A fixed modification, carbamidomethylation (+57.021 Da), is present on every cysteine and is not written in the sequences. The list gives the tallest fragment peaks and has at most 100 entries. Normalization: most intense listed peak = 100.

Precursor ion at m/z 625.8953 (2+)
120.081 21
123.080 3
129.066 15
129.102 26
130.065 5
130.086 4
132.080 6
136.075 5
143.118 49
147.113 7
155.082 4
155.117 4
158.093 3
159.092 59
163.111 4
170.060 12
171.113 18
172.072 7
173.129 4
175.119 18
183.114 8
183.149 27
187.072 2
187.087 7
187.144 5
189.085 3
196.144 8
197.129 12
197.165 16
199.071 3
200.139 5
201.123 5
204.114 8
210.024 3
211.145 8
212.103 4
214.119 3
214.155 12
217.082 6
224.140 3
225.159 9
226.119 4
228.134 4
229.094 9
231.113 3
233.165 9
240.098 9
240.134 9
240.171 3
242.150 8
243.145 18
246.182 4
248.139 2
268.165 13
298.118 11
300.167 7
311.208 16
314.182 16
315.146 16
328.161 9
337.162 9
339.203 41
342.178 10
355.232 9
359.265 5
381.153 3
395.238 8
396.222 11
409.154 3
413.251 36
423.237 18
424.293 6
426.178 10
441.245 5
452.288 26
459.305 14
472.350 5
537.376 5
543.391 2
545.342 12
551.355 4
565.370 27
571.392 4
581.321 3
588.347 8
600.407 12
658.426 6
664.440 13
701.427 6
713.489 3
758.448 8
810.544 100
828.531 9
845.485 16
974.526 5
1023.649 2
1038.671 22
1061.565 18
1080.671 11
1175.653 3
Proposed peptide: GLGGGVPIGALLVK
P(correct): 0.99
Mods: none
Calculated mass: 1249.7758 Da
Precursor mass error: +0.2 ppm
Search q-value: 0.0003
Measured neutral mass: 1249.776 Da
Order not fixed by the main ion series: G1-L2
Interpreted peaks:
147.113	y1
246.182	y2
359.265	y3
472.350	y4
543.391	y5
600.407	y6
713.489	y7
810.544	y8
1023.649	y11
1080.671	y12
171.113	b2
228.134	b3
342.178	b5
441.245	b6
129.102	y1-H2O
130.086	y1-NH3
423.237	b6-H2O
143.118	a2
200.139	a3
314.182	a5
413.251	a6
172.072	int(GGG)
214.119	int(GGV)
242.150	int(IGA)
268.165	int(PIG)
339.203	int(PIGA)
355.232	int(IGAL)
452.288	int(PIGAL)
565.370	int(PIGALL)

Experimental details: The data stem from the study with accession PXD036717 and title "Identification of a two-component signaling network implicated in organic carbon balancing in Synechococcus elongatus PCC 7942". The sample under study is from Synechococcus elongatus PCC 7942 = FACHB-805. Experimental condition: strain: PCC 7942; material: cells; genotype: sucrose export strain (CscB-SPS); extract: streptavidin-enriched biotinylated proteins; comparison: RpaA-APEX2 bait versus parent strain without fusion. The peptides result from digestion with trypsin. The peptides were measured on Q Exactive. Charge deconvolution was applied to those fragments whose charge was readable.